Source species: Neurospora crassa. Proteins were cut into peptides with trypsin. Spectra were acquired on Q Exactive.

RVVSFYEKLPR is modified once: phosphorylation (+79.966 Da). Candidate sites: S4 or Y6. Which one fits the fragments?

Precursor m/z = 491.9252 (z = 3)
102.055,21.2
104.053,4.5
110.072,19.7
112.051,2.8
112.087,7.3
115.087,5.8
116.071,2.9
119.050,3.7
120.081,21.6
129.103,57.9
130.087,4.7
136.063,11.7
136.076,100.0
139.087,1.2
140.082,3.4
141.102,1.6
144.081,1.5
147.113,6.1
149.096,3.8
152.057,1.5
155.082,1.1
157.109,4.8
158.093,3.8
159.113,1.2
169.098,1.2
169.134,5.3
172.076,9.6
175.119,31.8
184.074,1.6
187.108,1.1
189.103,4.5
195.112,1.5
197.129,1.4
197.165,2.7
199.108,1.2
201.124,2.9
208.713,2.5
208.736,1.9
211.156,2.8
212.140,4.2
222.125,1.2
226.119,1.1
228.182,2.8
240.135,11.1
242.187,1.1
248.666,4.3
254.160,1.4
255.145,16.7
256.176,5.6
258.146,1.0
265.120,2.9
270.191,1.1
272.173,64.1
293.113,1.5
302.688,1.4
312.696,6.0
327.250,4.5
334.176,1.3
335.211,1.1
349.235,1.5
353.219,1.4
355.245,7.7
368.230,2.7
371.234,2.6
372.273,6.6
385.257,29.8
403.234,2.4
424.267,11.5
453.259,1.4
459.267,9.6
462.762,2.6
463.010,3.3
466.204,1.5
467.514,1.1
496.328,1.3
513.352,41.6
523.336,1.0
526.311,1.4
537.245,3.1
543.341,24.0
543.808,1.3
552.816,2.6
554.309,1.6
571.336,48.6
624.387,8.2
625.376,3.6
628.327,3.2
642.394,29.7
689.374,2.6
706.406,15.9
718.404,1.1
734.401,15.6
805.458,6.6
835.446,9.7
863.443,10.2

site: S4 | peptide: RVVS(+79.97)FYEKLPR. Looking at y6++ at 403.234 and y6 at 805.458, the match is with S4, not with Y6.

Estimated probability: 0.99
Annotation:
  102.055 immonium E
  112.087 immonium R-NH3
  120.081 b2-NH3++
  136.076 immonium Y
  157.109 y1-H2O
  158.093 y1-NH3
  175.119 y1
  228.182 a2
  240.135 EK-H2O internal
  242.187 KL internal
  248.666 y4-NH3++
  254.160 y2-H2O
  255.145 y2-NH3
  256.176 b2
  258.146 EK internal
  265.120 YE-CO internal
  272.173 y2
  293.113 YE internal
  312.696 y5-H2O++
  327.250 a3
  355.245 b3
  368.230 y3-NH3
  385.257 y3
  403.234 y6++
  424.267 b4-H3PO4
  459.267 prec-H3PO4+++
  496.328 y4-NH3
  513.352 y4
  552.816 b9-H3PO4++
  571.336 b5-H3PO4
  624.387 y5-H2O
  642.394 y5
  734.401 b6-H3PO4
  805.458 y6
  863.443 b7-H3PO4